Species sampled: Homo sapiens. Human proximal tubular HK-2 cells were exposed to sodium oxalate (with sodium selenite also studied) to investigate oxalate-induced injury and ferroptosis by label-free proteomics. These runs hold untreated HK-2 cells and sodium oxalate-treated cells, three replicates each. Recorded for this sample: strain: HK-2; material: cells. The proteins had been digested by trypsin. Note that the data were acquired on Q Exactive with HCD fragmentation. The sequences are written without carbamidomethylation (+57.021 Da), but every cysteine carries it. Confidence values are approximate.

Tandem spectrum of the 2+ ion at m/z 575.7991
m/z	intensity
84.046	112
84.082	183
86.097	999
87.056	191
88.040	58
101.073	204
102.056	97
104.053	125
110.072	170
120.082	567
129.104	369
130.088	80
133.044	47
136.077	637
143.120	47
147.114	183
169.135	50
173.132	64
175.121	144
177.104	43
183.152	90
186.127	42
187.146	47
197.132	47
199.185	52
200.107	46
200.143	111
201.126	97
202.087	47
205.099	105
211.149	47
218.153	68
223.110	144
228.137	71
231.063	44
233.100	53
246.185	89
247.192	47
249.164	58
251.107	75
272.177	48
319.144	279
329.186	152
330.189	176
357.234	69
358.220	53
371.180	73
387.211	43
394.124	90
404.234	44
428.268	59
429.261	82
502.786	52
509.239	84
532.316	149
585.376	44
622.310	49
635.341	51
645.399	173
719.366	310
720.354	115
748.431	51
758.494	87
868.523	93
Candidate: FGNLPICMAK
Confidence: 99%
Runners-up: none close
Molecular formula: C51H83N13O13S2
Theoretical neutral mass: 1149.5675 Da
Error: +14.0 ppm
Matched intensity: 47%
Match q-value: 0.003
Measured neutral mass: 1149.584 Da
Cleavage: one end was not made by the enzyme
Peak labels: 147.114 is y1, 218.153 is y2, 622.310 is y5, 719.366 is y6, 205.099 is b2, 319.144 is b3, 129.104 is y1-18, 130.088 is y1-17, 200.143 is y2-18, 201.126 is y2-17, 177.104 is a2, 371.180 is internal-PIC, 84.082 is imm K-17, 86.097 is imm L/I, 87.056 is imm N, 104.053 is imm M, 120.082 is imm F, 133.044 is imm C(cam)